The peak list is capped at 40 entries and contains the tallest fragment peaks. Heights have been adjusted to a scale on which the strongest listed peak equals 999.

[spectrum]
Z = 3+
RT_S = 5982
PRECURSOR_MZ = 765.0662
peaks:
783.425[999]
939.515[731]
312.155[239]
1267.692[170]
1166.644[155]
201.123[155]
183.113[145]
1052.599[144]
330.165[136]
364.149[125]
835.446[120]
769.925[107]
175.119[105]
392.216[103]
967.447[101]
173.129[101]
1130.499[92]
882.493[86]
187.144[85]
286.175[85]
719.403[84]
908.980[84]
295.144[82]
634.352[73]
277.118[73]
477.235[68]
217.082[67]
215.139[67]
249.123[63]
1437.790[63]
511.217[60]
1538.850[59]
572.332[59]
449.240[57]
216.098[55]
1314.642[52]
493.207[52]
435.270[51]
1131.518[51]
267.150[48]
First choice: LSEFFMTGLTNIGVPNHFIR (prob. 99%)
Error: +1.9 ppm
Explained intensity: 92%
Bonds covered: 15 of 19
Residues the ladder does not order: L1-S2, G8-L9, P15-N16, F18-I19
Ions assigned: a2 (173.129) | y1 (175.119) | b2-H2O (183.113) | internal-LT-CO (187.144) | b2 (201.123) | internal-LT (215.139) | internal-TN (216.098) | internal-SE (217.082) | internal-EF-CO (249.123) | internal-FF-CO (267.150) | internal-EF (277.118) | internal-FF (295.144) | b3-H2O (312.155) | b3 (330.165) | internal-SEF (364.149) | y6 2+ (392.216) | y3 (435.270) | a4 (449.240) | b4 (477.235) | internal-SEFF (511.217) | y4 (572.332) | y11 2+ (634.352) | y13 2+ (719.403) | y14 2+ (769.925) | y6 (783.425) | y15 2+ (835.446) | y7 (882.493) | y16 2+ (908.980) | y8 (939.515) | y9 (1052.599) | y10 (1166.644) | y11 (1267.692) | y13 (1437.790) | y14 (1538.850)

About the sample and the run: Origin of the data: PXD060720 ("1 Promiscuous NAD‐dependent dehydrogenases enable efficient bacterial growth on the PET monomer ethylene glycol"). The specimen is from Paracoccus denitrificans SD1. Sample details: material: cells. Protease used: trypsin. Instrument = Orbitrap Exploris 480; fragmentation = HCD.